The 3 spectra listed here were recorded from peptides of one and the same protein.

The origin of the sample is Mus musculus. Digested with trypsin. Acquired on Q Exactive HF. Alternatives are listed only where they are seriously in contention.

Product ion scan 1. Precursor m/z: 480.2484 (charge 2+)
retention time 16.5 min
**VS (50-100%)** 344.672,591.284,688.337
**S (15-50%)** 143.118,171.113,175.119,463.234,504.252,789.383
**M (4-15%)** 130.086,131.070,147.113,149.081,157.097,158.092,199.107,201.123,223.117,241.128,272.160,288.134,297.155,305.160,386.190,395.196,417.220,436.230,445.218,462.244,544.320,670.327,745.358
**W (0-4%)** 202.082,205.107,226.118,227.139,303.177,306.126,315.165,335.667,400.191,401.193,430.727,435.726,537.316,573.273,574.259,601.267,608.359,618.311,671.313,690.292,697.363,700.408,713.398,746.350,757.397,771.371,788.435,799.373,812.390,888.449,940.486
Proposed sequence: AVTPSSNQR
Posterior probability: 99%
Runners-up: n/a
Labelled peaks:
  175.119 y_1
  303.177 y_2
  417.220 y_3
  504.252 y_4
  591.284 y_5
  688.337 y_6
  344.672 y_6(2+)
  789.383 y_7
  395.196 y_7(2+)
  888.449 y_8
  171.113 b_2
  272.160 b_3
  158.092 y_1-17
  400.191 y_3-17
  573.273 y_5-18
  574.259 y_5-17
  670.327 y_6-18
  671.313 y_6-17
  335.667 y_6-18(2+)
  771.371 y_7-18
  386.190 y_7-18(2+)
  435.726 y_8-18(2+)
  143.118 a_2
  199.107 int(TP)
  201.123 int(VT)
  202.082 int(SN)

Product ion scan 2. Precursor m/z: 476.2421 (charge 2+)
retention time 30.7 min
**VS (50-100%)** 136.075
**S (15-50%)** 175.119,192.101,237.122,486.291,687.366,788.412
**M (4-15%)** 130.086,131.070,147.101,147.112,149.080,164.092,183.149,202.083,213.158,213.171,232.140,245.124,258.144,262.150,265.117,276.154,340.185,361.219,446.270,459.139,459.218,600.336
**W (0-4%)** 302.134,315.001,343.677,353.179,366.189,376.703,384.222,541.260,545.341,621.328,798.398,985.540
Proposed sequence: YTSNPLEK
Posterior probability: 99%
Runners-up: n/a
Labelled peaks:
  147.112 y_1
  276.154 y_2
  486.291 y_4
  600.336 y_5
  687.366 y_6
  788.412 y_7
  265.117 b_2
  130.086 y_1-17
  258.144 y_2-18
  237.122 a_2
  202.083 int(SN)
  340.185 int(PLE)
  136.075 immonium Y

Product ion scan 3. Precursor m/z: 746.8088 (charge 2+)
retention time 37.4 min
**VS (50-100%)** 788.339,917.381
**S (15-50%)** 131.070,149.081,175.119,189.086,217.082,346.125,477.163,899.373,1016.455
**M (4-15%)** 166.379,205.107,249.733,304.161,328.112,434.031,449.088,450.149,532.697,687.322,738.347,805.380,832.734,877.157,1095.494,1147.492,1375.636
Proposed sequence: SEEMVEPEEEER
Posterior probability: 99%
Runners-up: n/a
Labelled peaks:
  175.119 y_1
  304.161 y_2
  788.339 y_6
  917.381 y_7
  1016.455 y_8
  1147.492 y_9
  217.082 b_2
  346.125 b_3
  477.163 b_4
  899.373 y_7-18
  328.112 b_3-18
  189.086 a_2

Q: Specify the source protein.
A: Protein TASOR 2 (Tasor2, Q5DTT3).